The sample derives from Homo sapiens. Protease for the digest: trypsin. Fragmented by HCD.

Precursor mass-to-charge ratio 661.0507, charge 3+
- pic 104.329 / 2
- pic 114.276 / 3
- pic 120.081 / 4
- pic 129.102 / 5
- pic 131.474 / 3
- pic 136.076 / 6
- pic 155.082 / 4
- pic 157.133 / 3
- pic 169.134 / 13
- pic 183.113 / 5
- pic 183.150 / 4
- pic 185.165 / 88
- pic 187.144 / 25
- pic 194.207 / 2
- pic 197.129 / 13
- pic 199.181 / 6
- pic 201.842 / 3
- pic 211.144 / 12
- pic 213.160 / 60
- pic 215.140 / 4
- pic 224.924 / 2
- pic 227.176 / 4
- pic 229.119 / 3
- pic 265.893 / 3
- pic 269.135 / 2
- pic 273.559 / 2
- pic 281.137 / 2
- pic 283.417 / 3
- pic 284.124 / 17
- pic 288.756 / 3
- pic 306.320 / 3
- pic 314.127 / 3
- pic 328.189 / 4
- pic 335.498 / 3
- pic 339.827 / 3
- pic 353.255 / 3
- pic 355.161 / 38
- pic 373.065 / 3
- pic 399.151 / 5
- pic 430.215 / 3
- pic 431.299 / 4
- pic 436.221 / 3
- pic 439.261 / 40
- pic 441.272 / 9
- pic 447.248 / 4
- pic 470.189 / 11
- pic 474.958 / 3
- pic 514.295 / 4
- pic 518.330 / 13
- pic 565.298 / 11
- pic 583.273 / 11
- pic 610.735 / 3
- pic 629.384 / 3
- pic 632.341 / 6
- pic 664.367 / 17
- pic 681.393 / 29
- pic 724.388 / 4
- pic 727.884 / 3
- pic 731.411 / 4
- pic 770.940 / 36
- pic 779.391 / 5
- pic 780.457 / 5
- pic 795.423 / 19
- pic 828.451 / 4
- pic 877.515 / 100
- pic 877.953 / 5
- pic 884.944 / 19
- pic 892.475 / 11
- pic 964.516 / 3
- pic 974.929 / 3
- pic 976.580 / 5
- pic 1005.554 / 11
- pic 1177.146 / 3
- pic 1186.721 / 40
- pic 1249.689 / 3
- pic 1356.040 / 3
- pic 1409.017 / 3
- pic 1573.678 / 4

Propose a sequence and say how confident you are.
LVLDPGEAPLVPVYSGKVK
Estimated confidence: 99%
Alternative assignments: none in contention

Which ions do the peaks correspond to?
{"431.299": "y4", "518.330": "y5 +S", "681.393": "y6 +Y", "780.457": "y7 +V", "877.515": "y8 +P", "439.261": "y8(2+)", "976.580": "y9 +V", "1186.721": "y11 +PL", "629.384": "y12(2+) +A", "770.940": "y15(2+) +PGE", "828.451": "y16(2+) +D", "213.160": "b2 +LV", "441.272": "b4 +LD", "724.388": "b7 +PGE", "795.423": "b8 +A", "892.475": "b9 +P", "1005.554": "b10 +L", "129.102": "y1-H2O", "664.367": "y6-NH3", "185.165": "a2", "155.082": "internal PG", "169.134": "internal VP-CO", "183.150": "internal PL-CO", "197.129": "internal VP", "211.144": "internal PL", "229.119": "internal LD", "284.124": "internal PGE", "328.189": "internal VLD", "355.161": "internal PGEA", "399.151": "internal DPGE", "436.221": "internal YSGK", "565.298": "internal PGEAPL", "632.341": "internal PVYSGK", "136.076": "imm(Y)"}

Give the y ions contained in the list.
y4, y5, y6, y7, y8, y9, y11, y12, y15 and y16.

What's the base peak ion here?
The peak at m/z 877.515 belongs to y8, i.e. the last 8 residues (PVYSGKVK), charge 1+.